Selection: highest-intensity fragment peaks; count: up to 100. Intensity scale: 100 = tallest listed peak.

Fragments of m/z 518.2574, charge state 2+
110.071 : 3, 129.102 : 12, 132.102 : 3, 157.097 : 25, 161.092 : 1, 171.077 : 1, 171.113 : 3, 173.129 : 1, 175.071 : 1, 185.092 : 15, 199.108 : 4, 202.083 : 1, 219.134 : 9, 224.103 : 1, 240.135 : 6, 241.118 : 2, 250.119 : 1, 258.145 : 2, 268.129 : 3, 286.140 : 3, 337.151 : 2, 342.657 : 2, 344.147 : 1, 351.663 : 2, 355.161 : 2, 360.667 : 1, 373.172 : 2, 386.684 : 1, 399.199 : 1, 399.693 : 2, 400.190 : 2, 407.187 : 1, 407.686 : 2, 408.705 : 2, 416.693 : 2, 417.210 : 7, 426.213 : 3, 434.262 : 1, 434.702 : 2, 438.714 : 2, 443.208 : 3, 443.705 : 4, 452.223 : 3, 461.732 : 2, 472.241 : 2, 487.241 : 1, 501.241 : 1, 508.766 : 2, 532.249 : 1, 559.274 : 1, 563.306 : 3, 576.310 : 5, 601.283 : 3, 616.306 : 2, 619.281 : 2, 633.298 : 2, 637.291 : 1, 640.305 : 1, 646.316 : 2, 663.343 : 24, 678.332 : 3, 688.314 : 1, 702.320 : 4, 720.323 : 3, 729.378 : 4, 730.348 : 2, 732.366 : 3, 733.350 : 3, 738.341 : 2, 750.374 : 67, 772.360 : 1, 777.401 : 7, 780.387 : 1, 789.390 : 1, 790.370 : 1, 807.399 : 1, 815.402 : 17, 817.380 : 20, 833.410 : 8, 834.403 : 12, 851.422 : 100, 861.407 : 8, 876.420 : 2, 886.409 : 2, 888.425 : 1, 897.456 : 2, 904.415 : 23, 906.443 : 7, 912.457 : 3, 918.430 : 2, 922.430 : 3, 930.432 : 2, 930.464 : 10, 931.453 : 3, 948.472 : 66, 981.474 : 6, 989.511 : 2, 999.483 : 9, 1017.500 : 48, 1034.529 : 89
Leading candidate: SPTSSRSNSL
Match confidence: 0.99
Chemical formula: C40H70N14O18
Calculated monoisotopic mass: 1034.4993 Da
Cleavages seen: 8 of 9
Fragment matches: 132.102 y1 | 157.097 a2 | 171.113 internal PT-CO | 175.071 internal SS | 185.092 b2 | 199.108 internal PT | 202.083 internal SN | 219.134 y2 | 258.145 a3 | 268.129 b3-H2O | 286.140 b3 | 355.161 b4-H2O | 373.172 b4 | 400.190 b8-H2O++ | 417.210 y8-H2O++ | 426.213 y8++ | 443.705 b9-H2O++ | 576.310 y5 | 616.306 b6 | 646.316 y6-NH3 | 663.343 y6 | 732.366 y7-H2O | 733.350 y7-NH3 | 750.374 y7 | 789.390 a8 | 817.380 b8 | 833.410 y8-H2O | 834.403 y8-NH3 | 851.422 y8 | 876.420 a9 | 886.409 b9-H2O | 904.415 b9 | 930.464 y9-H2O | 931.453 y9-NH3 | 948.472 y9

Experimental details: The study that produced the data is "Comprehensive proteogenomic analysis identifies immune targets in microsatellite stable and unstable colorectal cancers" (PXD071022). The biological source of the sample is Homo sapiens. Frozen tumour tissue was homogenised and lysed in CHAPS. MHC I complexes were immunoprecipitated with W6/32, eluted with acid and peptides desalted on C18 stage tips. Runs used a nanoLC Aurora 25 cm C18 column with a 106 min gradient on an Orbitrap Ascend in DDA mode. No protease was added before measurement. The experiment used Orbitrap Ascend as its mass spectrometer.